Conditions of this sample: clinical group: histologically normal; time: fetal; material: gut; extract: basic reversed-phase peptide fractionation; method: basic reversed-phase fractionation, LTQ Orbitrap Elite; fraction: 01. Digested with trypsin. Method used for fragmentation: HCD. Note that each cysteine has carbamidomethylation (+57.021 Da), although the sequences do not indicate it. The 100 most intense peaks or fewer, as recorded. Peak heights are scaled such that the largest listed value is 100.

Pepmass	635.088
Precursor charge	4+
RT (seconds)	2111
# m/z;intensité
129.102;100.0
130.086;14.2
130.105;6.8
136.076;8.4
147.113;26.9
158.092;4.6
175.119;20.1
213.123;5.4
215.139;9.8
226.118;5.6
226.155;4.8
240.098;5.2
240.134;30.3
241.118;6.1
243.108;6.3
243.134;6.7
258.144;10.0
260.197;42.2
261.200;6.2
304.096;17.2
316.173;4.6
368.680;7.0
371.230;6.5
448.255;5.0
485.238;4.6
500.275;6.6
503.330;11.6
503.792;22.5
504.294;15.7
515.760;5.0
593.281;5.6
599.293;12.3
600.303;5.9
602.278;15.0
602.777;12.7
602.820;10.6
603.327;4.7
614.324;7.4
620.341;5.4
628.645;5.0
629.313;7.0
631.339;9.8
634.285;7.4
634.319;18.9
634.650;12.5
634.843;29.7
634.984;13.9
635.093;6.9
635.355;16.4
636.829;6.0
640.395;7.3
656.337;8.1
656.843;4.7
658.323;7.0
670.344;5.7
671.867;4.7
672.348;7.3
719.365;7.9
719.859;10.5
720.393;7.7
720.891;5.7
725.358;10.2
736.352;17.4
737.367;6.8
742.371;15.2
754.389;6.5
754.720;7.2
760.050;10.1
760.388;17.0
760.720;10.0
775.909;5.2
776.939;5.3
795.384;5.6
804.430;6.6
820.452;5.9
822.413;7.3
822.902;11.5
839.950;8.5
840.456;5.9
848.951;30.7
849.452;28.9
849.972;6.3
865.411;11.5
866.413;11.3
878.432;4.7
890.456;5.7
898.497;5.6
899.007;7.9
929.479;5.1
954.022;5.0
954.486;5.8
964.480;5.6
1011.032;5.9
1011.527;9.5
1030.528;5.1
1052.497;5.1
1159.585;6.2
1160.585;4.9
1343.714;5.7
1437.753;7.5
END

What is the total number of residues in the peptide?
A total of 22 residues.

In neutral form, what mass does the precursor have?
M = (m/z − 1.00728) × 4 = 2536.323 Da.

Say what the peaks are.
| m/z | ion |
|---|---|
| 147.113 | y1 |
| 260.197 | y2 |
| 804.430 | y7 |
| 656.337 | y11 2+ |
| 720.393 | y12 2+ |
| 776.939 | y13 2+ |
| 820.452 | y14 2+ |
| 848.951 | y15 2+ |
| 898.497 | y16 2+ |
| 258.144 | b2 |
| 371.230 | b3 |
| 500.275 | b4 |
| 614.324 | b5 |
| 742.371 | b6 |
| 760.050 | b20 3+ |
| 129.102 | y1-H2O |
| 130.086 | y1-NH3 |
| 839.950 | y15-H2O 2+ |
| 954.022 | y17-NH3 2+ |
| 1011.032 | y18-NH3 2+ |
| 240.134 | b2-H2O |
| 241.118 | b2-NH3 |
| 725.358 | b6-NH3 |
| 635.093 | prec 4+ |
| 485.238 | int(LENQ) |
| 130.105 | y1-H2O 13C |
| 261.200 | y2 13C |
| 656.843 | y11 2+ 13C |
| 720.891 | y12 2+ 13C |
| 760.388 | b20 3+ 13C |
| 760.720 | b20 3+ 13C2 |
| 840.456 | y15-H2O 2+ 13C |
| 849.452 | y15 2+ 13C |
| 899.007 | y16 2+ 13C |
| 1011.527 | y18-NH3 2+ 13C |

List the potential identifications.
KELENQVGSLKEQHLRDSADLK [high]

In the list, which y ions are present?
y1, y2, y7, y11, y12, y13, y14, y15 and y16.

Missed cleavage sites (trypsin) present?
The enzyme failed to cut after K1, K11 and R16, giving a count of 3.